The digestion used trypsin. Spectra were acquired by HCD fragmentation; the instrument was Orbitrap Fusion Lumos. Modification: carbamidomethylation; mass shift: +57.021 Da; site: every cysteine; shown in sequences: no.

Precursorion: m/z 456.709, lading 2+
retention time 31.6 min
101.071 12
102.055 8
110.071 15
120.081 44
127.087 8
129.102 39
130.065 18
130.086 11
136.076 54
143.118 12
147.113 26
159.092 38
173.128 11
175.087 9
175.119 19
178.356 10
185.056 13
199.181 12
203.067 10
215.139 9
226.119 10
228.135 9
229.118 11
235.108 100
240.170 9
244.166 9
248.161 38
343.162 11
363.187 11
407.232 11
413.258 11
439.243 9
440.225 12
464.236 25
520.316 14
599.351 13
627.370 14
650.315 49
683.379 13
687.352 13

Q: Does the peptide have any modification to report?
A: No, there is none to report.

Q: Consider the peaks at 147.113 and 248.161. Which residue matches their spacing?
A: The observed gap, 101.048, agrees with the residue mass of threonine (T), 101.048.

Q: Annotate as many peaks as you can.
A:
  120.081 F immonium
  129.102 y1-H2O
  130.086 y1-NH3
  147.113 y1
  159.092 W immonium
  235.108 a2
  248.161 y2
  363.187 y3
  464.236 y4
  650.315 y5

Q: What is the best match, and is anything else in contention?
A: DFWTDTK [confident, 99%]

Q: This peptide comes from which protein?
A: Probable protein phosphatase 2C 20 (PPC3-1.2, Q9SIU8), residues 92 to 98; the same sequence is also encoded elsewhere (other genes: 3).